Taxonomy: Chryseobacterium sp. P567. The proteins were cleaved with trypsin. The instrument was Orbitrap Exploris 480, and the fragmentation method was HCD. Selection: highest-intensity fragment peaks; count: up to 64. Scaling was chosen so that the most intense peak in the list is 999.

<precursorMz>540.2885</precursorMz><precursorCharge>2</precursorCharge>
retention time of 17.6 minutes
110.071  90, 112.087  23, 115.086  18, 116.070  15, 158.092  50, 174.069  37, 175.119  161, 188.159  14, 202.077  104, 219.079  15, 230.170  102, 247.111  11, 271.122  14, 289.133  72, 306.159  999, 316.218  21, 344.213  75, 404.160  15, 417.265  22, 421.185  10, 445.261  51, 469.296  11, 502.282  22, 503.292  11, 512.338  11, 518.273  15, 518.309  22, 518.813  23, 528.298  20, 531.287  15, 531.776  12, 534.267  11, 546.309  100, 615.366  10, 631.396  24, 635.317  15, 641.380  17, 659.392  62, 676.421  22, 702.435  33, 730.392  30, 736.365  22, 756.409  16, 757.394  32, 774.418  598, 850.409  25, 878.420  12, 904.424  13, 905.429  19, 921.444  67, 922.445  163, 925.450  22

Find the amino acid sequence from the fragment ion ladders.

In neutral form, the 2+ precursor at m/z 540.2885 has a mass of 1078.562 Da.

y ladder as read from the C-terminus, with water plus a proton (19.018) as the base:
y1 175.119: +156.101 = R
y2 306.159: +131.040 = M
y3 421.185: +115.026 = D
y4 534.267: +113.082 = L/I
y5 635.317: +101.050 = T
y6 736.365: +101.048 = T
Delta mass, final y ion to intact peptide (MH+): 343.20 = N with the terminal +229.16

b series, N-terminal end first, starting from the mass of a proton (1.007):
b1 344.213: +343.206 = N with the terminal +229.16
b2 445.261: +101.048 = T
b3 546.309: +101.048 = T
b4 659.392: +113.083 = L/I
b5 774.418: +115.026 = D
Subtracting water and the last b ion from MH+: 287.14 = a gap that fits M + R, or T + W (order open)

Spectrum assigned to (tmt)-NTTLDMR (calc. 1078.564 Da). The mass differences alone cannot distinguish L from I.

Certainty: secure
Fragment annotation: 112.087 immonium R-NH3 | 158.092 y1-NH3 | 175.119 y1 | 230.170 tag ion | 289.133 y2-NH3 | 306.159 y2 | 316.218 a1 | 344.213 b1 | 404.160 y3-NH3 | 417.265 a2 | 421.185 y3 | 445.261 b2 | 518.309 a3 | 528.298 b3-H2O | 531.287 precursor-H2O 2+ | 531.776 precursor-NH3 2+ | 534.267 y4 | 546.309 b3 | 631.396 a4 | 635.317 y5 | 641.380 b4-H2O | 659.392 b4 | 736.365 y6 | 756.409 b5-H2O | 757.394 b5-NH3 | 774.418 b5